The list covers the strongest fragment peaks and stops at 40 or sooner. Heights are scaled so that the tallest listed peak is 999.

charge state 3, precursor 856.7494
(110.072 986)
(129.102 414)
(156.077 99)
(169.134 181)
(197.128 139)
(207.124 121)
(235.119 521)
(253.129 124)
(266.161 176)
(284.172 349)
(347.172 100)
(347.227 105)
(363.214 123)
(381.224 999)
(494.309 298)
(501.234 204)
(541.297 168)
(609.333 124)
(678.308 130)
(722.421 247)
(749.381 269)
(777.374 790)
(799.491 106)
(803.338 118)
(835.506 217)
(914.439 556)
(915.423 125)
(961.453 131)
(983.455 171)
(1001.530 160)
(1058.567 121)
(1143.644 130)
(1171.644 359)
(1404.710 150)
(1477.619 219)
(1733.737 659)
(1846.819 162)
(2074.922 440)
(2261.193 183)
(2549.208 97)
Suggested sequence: RGMMTTVHSYTN(-17.03)DQQILDLPHK - 0.70
Explained peaks:
  110.072 imm. H
  129.102 y1-H2O
  207.124 int. PH-CO
  235.119 int. PH
  266.161 y2-H2O
  284.172 y2
  363.214 y3-H2O
  381.224 y3
  494.309 y4
  501.234 b9++
  609.333 y5
  678.308 b6
  722.421 y6
  749.381 a7
  777.374 b7
  803.338 b14++
  835.506 y7
  914.439 b8
  983.455 b9-H2O
  1404.710 y12
  1477.619 b13
  1733.737 b15
  1846.819 b16
  2074.922 b18

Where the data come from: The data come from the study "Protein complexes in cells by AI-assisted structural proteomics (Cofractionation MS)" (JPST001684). The sample was sourced from Bacillus subtilis subsp. subtilis str. 168. Experimental condition: strain: 168. Digestion enzyme: trypsin. Run on Q Exactive.